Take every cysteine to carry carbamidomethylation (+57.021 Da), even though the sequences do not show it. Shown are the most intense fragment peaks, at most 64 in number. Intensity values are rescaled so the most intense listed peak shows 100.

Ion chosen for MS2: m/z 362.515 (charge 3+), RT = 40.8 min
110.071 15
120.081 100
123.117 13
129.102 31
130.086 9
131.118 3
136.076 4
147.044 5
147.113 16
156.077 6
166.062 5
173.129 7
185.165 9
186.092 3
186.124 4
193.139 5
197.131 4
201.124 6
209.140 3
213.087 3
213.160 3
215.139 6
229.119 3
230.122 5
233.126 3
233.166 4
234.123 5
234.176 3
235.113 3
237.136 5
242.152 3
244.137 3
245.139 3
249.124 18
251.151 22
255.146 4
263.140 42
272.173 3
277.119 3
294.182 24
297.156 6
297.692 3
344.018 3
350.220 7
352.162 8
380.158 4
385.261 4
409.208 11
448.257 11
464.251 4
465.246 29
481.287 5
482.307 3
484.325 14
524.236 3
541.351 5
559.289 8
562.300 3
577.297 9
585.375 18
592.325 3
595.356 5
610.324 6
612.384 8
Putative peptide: LHVDPDN[+0.9840]FK 99%
Mods: deamidation on N7 | Theoretical neutral mass: 1084.5189 Da | Matched intensity: 49% | Bond coverage: 7 of 8 | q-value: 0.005 | Protein match: Hemoglobin subunit beta-2 (ba2, Q90485) | Protein positions: 97-105 | Organism: Danio rerio | Precursor neutral mass: 1084.523 Da
Annotated peaks: immonium H at 110.071, immonium F at 120.081, y1-H2O at 129.102, y1-NH3 at 130.086, y1 at 147.113, int HV-CO at 209.140, int DP at 213.087, b4^2+ at 233.126, int HV at 237.136, b2 at 251.151, y2 at 294.182, b3 at 350.220, int HVD at 352.162, y3 at 409.208, b4 at 465.246, y4 at 524.236, b5 at 562.300

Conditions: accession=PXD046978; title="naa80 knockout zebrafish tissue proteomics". Species: Danio rerio. Tissue lysis in NP-40 buffer, reduction/alkylation, protein aggregation capture on magnetic beads, trypsin/LysC digestion, C18 desalting; nanoLC 50 cm C18, 195 min gradient, Orbitrap Exploris 480 DDA Top15 HCD. The digest was prepared with trypsin. Which instrument and fragmentation? Orbitrap Exploris 480 and HCD.